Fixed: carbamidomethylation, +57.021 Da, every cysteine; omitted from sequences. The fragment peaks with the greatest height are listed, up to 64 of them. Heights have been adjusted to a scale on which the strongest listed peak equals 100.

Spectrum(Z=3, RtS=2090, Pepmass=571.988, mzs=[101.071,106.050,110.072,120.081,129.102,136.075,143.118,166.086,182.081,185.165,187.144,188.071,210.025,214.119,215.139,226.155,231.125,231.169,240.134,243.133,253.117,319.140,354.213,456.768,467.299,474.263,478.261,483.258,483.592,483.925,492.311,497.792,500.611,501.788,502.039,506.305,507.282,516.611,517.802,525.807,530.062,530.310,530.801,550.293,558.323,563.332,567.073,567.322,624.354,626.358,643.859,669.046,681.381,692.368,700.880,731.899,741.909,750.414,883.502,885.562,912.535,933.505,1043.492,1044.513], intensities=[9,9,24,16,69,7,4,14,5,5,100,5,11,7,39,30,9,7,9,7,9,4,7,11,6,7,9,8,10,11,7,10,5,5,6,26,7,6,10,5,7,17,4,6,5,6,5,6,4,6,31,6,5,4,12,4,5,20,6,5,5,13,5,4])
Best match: TIVNPKQPKETPKSF, probability 0.99
Modifications: none
Formula: C78H128N20O23
Monoisotopic mass: 1712.9461 Da
Bond coverage: 7 of 14
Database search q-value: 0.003
From protein: Kinesin-like protein KIF1A (KIF1A, Q12756)
Protein positions: 36-50
Order taken from the database: T1-I2, P5-Q7, P8-T11, P12-K13
Peak identities: 101.071 [imm Q] | 120.081 [imm F] | 166.086 [y1] | 187.144 [a2] | 215.139 [b2] | 231.125 [y4-NH3++] | 253.117 [y2] | 354.213 [PKQ internal] | 478.261 [y4] | 483.258 [QPKE internal] | 500.611 [y13+++] | 643.859 [y11++] | 692.368 [y12-NH3++] | 700.880 [y12++] | 750.414 [y13++] | 933.505 [y8]

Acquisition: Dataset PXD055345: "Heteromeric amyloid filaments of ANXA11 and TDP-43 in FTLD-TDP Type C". Species: Homo sapiens. Experimental condition: material: prefrontal cortex, sarkosyl-insoluble filament extract; clinical group: FTLD-TDP type C; extract: sarkosyl-insoluble, chymotrypsin digest; fraction: 3. Peptides were produced with chymotrypsin as the protease. Instrument: Q Exactive Plus, HCD.